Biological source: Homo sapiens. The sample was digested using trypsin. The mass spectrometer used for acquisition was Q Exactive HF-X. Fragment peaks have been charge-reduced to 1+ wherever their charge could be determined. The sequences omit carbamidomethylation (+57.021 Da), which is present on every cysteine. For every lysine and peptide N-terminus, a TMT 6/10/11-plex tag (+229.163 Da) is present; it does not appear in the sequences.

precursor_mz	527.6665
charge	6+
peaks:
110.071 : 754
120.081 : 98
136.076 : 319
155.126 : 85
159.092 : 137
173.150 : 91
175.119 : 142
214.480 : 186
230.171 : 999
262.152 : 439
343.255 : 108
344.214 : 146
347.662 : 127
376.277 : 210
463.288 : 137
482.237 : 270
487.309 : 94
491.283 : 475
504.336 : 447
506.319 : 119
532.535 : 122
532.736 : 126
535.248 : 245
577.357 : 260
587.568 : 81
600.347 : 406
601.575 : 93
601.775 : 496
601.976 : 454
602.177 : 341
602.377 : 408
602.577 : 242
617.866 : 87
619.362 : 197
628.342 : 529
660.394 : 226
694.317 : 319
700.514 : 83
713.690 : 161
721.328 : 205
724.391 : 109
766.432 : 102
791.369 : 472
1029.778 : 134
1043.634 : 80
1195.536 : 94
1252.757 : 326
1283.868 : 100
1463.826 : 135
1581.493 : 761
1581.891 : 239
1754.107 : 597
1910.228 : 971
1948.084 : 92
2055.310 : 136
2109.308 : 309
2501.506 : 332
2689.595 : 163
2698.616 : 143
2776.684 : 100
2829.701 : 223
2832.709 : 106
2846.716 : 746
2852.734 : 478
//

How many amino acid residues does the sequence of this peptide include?
A total of 15 residues.

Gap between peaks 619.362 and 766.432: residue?
The gap comes to 147.070. The residue that fits is phenylalanine (F), residue mass 147.068.

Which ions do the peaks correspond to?
230.17 intact tag, 1910.23 b9, 504.34 y2, 376.28 y1, 619.36 y3, 1463.83 y8, 1029.78 a3, 343.26 b1, 766.43 y4, 1283.87 b5, 120.08 Imm-F, 487.31 y2-NH3, 617.87 y6-NH3++, 700.51 b2

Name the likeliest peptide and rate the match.
IKKPEGKPDQKFDQK [high]